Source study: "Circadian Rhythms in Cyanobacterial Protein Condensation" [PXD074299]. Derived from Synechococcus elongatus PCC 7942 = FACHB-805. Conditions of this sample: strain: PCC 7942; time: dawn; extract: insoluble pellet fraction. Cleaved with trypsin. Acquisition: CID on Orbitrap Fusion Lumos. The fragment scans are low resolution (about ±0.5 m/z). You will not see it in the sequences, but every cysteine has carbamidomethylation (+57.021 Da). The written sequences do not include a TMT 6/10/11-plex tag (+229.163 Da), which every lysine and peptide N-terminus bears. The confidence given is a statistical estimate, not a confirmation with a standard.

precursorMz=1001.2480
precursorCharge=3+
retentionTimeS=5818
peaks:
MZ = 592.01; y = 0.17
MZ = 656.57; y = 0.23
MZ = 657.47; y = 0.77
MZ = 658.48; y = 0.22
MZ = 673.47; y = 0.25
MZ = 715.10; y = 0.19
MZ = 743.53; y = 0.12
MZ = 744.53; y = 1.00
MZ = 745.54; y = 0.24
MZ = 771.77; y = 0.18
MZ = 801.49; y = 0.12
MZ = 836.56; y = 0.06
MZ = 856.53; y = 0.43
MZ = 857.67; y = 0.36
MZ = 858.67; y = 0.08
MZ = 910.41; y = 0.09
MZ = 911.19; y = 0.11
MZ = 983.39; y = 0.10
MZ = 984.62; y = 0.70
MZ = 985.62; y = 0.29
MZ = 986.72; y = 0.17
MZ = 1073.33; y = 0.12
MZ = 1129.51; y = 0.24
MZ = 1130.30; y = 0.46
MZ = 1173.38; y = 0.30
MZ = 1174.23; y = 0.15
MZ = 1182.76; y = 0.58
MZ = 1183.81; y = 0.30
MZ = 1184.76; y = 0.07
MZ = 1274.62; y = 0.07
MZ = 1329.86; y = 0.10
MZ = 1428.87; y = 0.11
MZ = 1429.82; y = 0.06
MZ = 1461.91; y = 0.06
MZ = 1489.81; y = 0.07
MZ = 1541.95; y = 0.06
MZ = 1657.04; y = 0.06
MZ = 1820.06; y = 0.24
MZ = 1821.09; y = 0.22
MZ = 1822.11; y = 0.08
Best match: VEATLIQPTFVIDYPVEISPLAK
Confidence: 0.99
Other possibilities: nothing close
Molecular formula: C136[13C]8H231N27[15N]2O39 | Calculated mass: 3000.7193 Da | Precursor error: +1.0 ppm | Intensity explained: 73% | Protein: Lysine--tRNA ligase (lysS, Q31KH4) | Organism: Synechococcus elongatus | Precursor neutral mass: 3000.722 Da | Order not fixed by the main ion series: V1-L5, P8-F10, Y14-E17, P20-K23
Marked peaks: y(4) at 657.47, y(5) at 744.53, y(10)²⁺ at 673.47, y(18)²⁺ at 1130.30, b(5) at 743.53, b(6) at 856.53, b(7) at 984.62, b(10) at 1329.86, b(11) at 1428.87, b(11)²⁺ at 715.10, b(12) at 1541.95, b(12)²⁺ at 771.77, b(13) at 1657.04, b(17)²⁺ at 1073.33, b(19)²⁺ at 1173.38, y(9)²⁺ or b(9)²⁺ at 592.01, b(14)²⁺ or y(14)²⁺ at 910.41, y(9) or b(9) at 1182.76, y(14) or b(14) at 1820.06, y(4) iso1 at 658.48, y(5) iso1 at 745.54, b(7) iso1 at 985.62, b(11) iso1 at 1429.82